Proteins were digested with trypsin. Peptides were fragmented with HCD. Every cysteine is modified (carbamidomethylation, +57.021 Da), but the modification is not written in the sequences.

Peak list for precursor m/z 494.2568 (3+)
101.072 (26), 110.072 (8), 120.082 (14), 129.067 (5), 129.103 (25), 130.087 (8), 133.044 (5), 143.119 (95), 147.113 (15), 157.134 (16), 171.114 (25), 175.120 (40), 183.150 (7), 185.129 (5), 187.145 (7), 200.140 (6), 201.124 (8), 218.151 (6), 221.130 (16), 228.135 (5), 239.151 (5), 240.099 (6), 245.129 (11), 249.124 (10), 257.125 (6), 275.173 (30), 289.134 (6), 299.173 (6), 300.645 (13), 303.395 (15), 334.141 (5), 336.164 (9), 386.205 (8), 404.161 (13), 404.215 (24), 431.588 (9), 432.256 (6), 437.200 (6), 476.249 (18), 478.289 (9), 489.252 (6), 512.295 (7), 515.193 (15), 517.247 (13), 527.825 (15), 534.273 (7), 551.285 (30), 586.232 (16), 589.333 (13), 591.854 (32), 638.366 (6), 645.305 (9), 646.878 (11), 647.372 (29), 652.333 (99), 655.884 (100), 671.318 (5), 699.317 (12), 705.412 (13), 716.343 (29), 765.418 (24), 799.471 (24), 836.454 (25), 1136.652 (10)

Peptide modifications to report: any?
No, none to report.

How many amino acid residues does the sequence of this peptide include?
The peptide is 13 residues long.

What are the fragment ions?
y1 = 147.113 | y2 = 218.151 | y3 = 275.173 | y4 = 404.215 | y5 = 551.285 | y6 = 652.333 | y7 = 765.418 | y8 = 836.454 | b2 = 289.134 | b3 = 404.161 | b4 = 517.247 | b5 = 645.305 | b6 = 716.343 | y1-H2O = 129.103 | y1-NH3 = 130.087 | y2-H2O = 200.140 | y2-NH3 = 201.124 | y4-H2O = 386.205 | b6-NH3 = 699.317 | a1 = 133.044 | a4 = 489.252 | internal FEG = 334.141 | immonium Q = 101.072 | immonium F = 120.082

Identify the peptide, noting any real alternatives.
* CKDIQAITFEGAK 0.99

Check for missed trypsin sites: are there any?
Missed cleavage count: 1; located after K2.

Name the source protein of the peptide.
Mitochondrial import receptor subunit TOM40 homolog 1 (Tom40, Q9U4L6), residues 70 to 82.

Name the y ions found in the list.
y1, y2, y3, y4, y5, y6, y7 and y8.

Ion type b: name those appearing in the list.
b2, b3, b4, b5 and b6.